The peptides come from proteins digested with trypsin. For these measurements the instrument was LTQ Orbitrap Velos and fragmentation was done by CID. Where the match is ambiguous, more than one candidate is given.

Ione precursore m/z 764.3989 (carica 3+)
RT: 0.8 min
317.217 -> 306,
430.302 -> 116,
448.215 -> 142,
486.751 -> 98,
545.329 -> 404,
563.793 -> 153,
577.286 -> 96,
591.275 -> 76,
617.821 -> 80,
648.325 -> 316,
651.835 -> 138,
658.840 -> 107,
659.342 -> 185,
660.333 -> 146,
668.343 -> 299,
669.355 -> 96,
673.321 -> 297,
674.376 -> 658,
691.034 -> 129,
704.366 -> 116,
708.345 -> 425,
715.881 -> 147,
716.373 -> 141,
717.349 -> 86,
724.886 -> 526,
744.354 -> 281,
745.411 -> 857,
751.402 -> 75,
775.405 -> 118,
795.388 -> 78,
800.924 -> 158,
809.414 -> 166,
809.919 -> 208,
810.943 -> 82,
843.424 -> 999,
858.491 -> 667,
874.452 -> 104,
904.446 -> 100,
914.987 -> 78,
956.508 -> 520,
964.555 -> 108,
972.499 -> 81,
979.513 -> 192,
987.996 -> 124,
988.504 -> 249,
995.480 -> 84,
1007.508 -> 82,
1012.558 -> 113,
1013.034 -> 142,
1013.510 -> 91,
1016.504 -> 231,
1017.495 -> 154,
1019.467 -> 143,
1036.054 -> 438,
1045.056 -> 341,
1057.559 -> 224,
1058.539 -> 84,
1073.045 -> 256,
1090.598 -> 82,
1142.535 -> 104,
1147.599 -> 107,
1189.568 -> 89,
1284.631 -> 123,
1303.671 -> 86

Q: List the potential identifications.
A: {"AMLEDIAVLTSGTMIAEDLGLK": "secure"}

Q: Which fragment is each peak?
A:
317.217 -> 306 y3,
430.302 -> 116 y4,
448.215 -> 142 unknown,
486.751 -> 98 y9-NH3 2+,
545.329 -> 404 y5,
563.793 -> 153 unknown,
577.286 -> 96 unknown,
591.275 -> 76 unknown,
617.821 -> 80 y12 2+,
648.325 -> 316 unknown,
651.835 -> 138 unknown,
658.840 -> 107 unknown,
659.342 -> 185 y13-H2O 2+,
660.333 -> 146 unknown,
668.343 -> 299 y13 2+,
669.355 -> 96 unknown,
673.321 -> 297 b6,
674.376 -> 658 y6,
691.034 -> 129 unknown,
704.366 -> 116 unknown,
708.345 -> 425 unknown,
715.881 -> 147 y14-H2O 2+,
716.373 -> 141 y14-NH3 2+,
717.349 -> 86 unknown,
724.886 -> 526 y14 2+,
744.354 -> 281 b7,
745.411 -> 857 y7,
751.402 -> 75 unknown,
775.405 -> 118 unknown,
795.388 -> 78 unknown,
800.924 -> 158 y16-H2O 2+,
809.414 -> 166 unknown,
809.919 -> 208 unknown,
810.943 -> 82 unknown,
843.424 -> 999 b8,
858.491 -> 667 y8,
874.452 -> 104 unknown,
904.446 -> 100 unknown,
914.987 -> 78 y18-H2O 2+,
956.508 -> 520 b9,
964.555 -> 108 unknown,
972.499 -> 81 y9-NH3,
979.513 -> 192 y19-H2O 2+,
987.996 -> 124 unknown,
988.504 -> 249 y19 2+,
995.480 -> 84 unknown,
1007.508 -> 82 unknown,
1012.558 -> 113 unknown,
1013.034 -> 142 unknown,
1013.510 -> 91 unknown,
1016.504 -> 231 unknown,
1017.495 -> 154 unknown,
1019.467 -> 143 unknown,
1036.054 -> 438 y20-H2O 2+,
1045.056 -> 341 y20 2+,
1057.559 -> 224 b10,
1058.539 -> 84 unknown,
1073.045 -> 256 unknown,
1090.598 -> 82 unknown,
1142.535 -> 104 unknown,
1147.599 -> 107 y11,
1189.568 -> 89 unknown,
1284.631 -> 123 unknown,
1303.671 -> 86 unknown